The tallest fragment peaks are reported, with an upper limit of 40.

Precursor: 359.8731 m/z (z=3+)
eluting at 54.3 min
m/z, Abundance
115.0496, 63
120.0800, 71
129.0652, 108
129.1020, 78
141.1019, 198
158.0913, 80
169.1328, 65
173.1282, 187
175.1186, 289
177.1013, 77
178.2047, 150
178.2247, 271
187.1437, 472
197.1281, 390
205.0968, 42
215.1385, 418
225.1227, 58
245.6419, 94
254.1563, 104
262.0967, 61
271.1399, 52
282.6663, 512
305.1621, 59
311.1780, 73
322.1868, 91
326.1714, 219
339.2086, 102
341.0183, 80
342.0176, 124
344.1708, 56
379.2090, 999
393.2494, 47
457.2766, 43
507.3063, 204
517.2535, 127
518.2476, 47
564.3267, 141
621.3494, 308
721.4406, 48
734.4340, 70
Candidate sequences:
#1 EITLK[+114.0429]GFR: 0.99
Mods: a diglycine remnant of ubiquitin on K5; Calculated monoisotopic mass: 1076.5978 Da; Intensity explained: 43%; Bond coverage: 5 of 7; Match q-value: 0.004; Neutral mass: 1076.597 Da; Residues the ladder does not order: E1-T3
Fragment matches: 120.0800 is immonium F, 158.0913 is y1-NH3, 175.1186 is y1, 177.1013 is internal GF-CO, 205.0968 is internal GF, 215.1385 is a2, 225.1227 is b2-H2O, 305.1621 is y2-NH3, 311.1780 is y4++, 322.1868 is y2, 326.1714 is b3-H2O, 379.2090 is y3, 457.2766 is internal TLK[+114.0429], 621.3494 is y4, 734.4340 is y5

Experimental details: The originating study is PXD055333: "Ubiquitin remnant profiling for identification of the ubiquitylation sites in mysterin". The sample originates from Homo sapiens. The sample: strain: HEK293T; material: cells; extract: K-ε-GG ubiquitin remnant peptide enrichment. Cleaved with trypsin. Instrument: Orbitrap Fusion Lumos (fragmentation by HCD).